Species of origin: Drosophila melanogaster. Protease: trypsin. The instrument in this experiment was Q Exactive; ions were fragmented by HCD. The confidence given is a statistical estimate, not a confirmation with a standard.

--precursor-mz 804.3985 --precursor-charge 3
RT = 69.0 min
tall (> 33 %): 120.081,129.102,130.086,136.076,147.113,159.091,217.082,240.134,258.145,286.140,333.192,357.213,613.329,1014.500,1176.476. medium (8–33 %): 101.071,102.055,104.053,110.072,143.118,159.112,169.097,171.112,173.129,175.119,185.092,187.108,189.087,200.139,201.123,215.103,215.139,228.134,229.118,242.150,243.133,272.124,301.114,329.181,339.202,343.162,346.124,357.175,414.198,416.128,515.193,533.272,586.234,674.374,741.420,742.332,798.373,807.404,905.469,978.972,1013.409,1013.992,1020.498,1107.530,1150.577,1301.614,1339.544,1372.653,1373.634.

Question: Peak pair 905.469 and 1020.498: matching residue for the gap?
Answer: Peak-to-peak difference 115.029; matches aspartate (D), residue mass 115.027.

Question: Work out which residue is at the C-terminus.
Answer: It is lysine (K).

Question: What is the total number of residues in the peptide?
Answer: Its length is 23 residues.

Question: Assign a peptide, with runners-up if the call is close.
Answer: {"VN(deam)GIADNLIQAGHSDSATIAEWK": "very strong"}

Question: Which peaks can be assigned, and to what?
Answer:
| m/z | ion |
|---|---|
| 101.071 | Imm-Q |
| 102.055 | Imm-E |
| 110.072 | Imm-H |
| 129.102 | y1-H2O |
| 130.086 | y1-NH3 |
| 147.113 | y1 |
| 159.091 | Imm-W |
| 187.108 | a2 |
| 215.103 | b2 |
| 242.150 | int. GIA |
| 272.124 | b3 |
| 286.140 | int. N(deam)GI |
| 301.114 | int. ADN |
| 333.192 | y2 |
| 343.162 | int. DNL |
| 357.175 | int. N(deam)GIA |
| 357.213 | int. ATIA |
| 414.198 | int. IADN |
| 533.272 | y4 |
| 807.404 | y15++ |
| 905.469 | y8 |
| 1013.992 | y19++ |
| 1014.500 | y19++ iso1 |
| 1020.498 | y9 |
| 1107.530 | y10 |
| 1150.577 | b12-NH3 |
| 1301.614 | y12 |
| 1372.653 | y13 |

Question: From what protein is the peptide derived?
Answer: Spectrin beta chain (beta-Spec, Q00963), residues 1759 to 1781 (shared; other genes: 1).

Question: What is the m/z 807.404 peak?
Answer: The peak at m/z 807.404 is y15++: the last 15 residues (IQAGHSDSATIAEWK), charge 2+.

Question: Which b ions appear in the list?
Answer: b2 and b3.

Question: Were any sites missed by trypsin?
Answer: Zero missed sites.